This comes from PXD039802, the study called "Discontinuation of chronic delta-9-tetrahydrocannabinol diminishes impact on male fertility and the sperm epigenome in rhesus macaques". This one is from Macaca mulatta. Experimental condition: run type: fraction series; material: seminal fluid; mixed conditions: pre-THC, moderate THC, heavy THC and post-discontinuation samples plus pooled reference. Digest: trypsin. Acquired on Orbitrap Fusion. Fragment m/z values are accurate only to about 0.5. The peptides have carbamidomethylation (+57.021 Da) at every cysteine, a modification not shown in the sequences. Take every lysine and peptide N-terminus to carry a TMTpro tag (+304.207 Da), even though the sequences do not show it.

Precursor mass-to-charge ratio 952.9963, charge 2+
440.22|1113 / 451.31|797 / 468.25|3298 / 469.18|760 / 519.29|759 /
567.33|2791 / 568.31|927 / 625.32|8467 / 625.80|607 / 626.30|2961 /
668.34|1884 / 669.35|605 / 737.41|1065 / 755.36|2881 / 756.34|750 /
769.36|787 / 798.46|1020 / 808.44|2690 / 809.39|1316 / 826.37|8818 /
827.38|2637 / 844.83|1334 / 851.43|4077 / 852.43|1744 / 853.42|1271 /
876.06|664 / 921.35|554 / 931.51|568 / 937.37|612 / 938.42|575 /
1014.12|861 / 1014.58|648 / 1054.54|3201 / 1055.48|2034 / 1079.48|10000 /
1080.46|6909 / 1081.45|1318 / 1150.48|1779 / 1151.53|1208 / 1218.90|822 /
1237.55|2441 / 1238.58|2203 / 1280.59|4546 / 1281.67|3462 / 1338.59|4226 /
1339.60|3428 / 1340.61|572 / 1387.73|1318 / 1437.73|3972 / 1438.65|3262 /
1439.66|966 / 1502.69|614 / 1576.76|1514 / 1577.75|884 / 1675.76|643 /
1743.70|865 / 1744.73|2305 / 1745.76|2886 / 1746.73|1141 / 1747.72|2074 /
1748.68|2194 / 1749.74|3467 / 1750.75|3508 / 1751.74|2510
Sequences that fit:
1. YVTSAPMPEPQAPGR - 99%
Chemical formula: C78[13C]7H134N20[15N]2O25S | Theoretical neutral mass: 1903.9787 Da | Precursor error: -0.3 ppm | Explained intensity: 71% | Backbone bonds with an ion: 8 of 14 | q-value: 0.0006 | Neutral mass: 1903.978 Da | Stretches of unproven order: P6-M7, P8-E9, P10-A12, P13-R15
Annotated peaks: y10+ (1079.48), b5+ (826.37), y6+ (625.32), y10+ iso1 (1080.46), b9+ (1280.59), y13+ (1338.59), y8+ (851.43), y14+ (1437.73), b9+ iso1 (1281.67), y13+ iso1 (1339.60), b1+ (468.25), y14+ iso1 (1438.65), b7+ (1054.54), b4+ (755.36), b2+ (567.33), b5-H2O+ (808.44), b5+ iso1 (827.38), y12+ (1237.55), y12+ iso1 (1238.58), b7+ iso1 (1055.48), b3+ (668.34), y11+ (1150.48), y8+ iso1 (852.43), b12+ (1576.76), b5-H2O+ iso1 (809.39), a1+ (440.22), b4-H2O+ (737.41), a5+ (798.46), b2+ iso1 (568.31), b12+ iso1 (1577.75), b1+ iso1 (469.18), b4+ iso1 (756.34), b3+ iso1 (669.35)